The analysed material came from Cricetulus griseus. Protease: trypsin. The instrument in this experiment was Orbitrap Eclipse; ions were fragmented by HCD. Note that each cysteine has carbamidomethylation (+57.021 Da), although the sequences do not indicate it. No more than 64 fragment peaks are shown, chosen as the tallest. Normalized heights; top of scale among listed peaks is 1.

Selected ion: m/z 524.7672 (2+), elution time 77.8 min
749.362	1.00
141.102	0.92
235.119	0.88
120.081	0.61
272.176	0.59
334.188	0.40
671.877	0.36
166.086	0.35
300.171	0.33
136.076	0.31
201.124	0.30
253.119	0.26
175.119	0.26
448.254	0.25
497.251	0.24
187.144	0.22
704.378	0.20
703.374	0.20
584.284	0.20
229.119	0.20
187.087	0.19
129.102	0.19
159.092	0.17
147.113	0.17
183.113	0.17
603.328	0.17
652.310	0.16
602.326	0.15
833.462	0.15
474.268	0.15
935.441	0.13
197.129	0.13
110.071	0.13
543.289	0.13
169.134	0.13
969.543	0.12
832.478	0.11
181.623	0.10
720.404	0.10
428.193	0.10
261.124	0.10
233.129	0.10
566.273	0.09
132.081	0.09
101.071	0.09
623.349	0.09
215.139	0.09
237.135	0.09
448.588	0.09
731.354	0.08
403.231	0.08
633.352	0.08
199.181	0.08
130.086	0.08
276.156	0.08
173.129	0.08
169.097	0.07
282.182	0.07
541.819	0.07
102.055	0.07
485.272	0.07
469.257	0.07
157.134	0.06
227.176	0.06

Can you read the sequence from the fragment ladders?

The precursor ion at m/z 524.7672 carries charge 2+, so its neutral mass is 1047.520 Da.

The y series goes from the C-terminus, and its starting value is water plus a proton (19.018):
y1 166.086: +147.068 = F
y2 253.119: +87.033 = S
y? 652.310: +399.191 = a gap that this step does not resolve
y? 749.362: +97.052 = P
y? 935.441: +186.079 = W
Whole peptide (MH+) minus the last y ion: 113.09 = L/I

b series (read from the N-terminus; start 1.007, a proton):
b2 300.171: +299.164 = perhaps L/I + W (order unknown)
b? 633.352: +333.181 = a gap that this step does not resolve
Subtract the last b ion from the whole peptide (MH+, less water): 397.16 = a gap that this step does not resolve

Joining the ladders at b 633.352 and y 652.310: 236.13 = perhaps H + V (order unknown)
Joining the ladders at b 633.352 and y 253.119: 163.06 = Y

Together the steps give LWP<236.13>YSF, with each open stretch written as its mass. Leu and Ile weigh the same, so both are written L.

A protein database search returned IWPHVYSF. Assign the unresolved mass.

- HV: calculated 236.127, observed 236.13
Whole peptide: calculated 1047.518 Da, measured 1047.520.

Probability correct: 0.99
Peak assignments: imm. H at 110.071, imm. F at 120.081, imm. Y at 136.076, imm. W at 159.092, y1 at 166.086, y2 at 253.119, a2 at 272.176, b2 at 300.171, int(PHV) at 334.188, int(PHVY) at 497.251, int(PHVYS) at 584.284, b5 at 633.352, y5 at 652.310, y6-H2O at 731.354, y6 at 749.362, y7 at 935.441